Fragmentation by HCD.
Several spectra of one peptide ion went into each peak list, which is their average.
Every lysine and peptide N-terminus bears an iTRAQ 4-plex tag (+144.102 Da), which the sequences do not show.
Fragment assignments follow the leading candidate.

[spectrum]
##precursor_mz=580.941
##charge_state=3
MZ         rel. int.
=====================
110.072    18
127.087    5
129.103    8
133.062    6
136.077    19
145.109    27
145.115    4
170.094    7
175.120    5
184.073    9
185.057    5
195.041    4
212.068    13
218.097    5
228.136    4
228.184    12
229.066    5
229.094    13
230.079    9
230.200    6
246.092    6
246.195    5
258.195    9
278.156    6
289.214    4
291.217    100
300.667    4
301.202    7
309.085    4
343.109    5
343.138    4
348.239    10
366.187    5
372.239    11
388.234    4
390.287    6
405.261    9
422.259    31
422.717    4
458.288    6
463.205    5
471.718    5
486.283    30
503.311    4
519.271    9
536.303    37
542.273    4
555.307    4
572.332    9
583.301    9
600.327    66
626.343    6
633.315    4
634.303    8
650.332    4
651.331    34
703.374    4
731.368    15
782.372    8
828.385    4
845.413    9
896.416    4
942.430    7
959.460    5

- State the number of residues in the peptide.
  Residues: 12.

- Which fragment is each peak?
  - y1, 291.217
- y2, 422.259
- y3, 536.303
- y4, 651.331
- y5, 782.372
- y6, 896.416
- b1, 258.195
- b2, 372.239
- b3, 486.283
- b4, 600.327
- b5, 731.368
- b6, 845.413
- b7, 959.460
- y3-NH3, 519.271
- y4-H2O, 633.315
- y4-NH3, 634.303
- b4-NH3, 583.301
- b6-NH3, 828.385
- b7-NH3, 942.430
- a1, 230.200
- a3, 458.288
- a4, 572.332
- a5, 703.374
- int NM-CO, 218.097
- int NN, 229.094
- int DN, 230.079
- int NM, 246.092
- int NNN, 343.138
- intact tag, 145.109

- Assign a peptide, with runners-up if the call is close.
  INNNMNNMDNMK
Estimated probability: 99%

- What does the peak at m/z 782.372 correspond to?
  The signal at m/z 782.372 is annotated y5: the last 5 residues (MDNMK), charge 1+.

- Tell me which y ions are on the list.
  y1, y2, y3, y4, y5 and y6.

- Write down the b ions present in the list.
  b1, b2, b3, b4, b5, b6 and b7.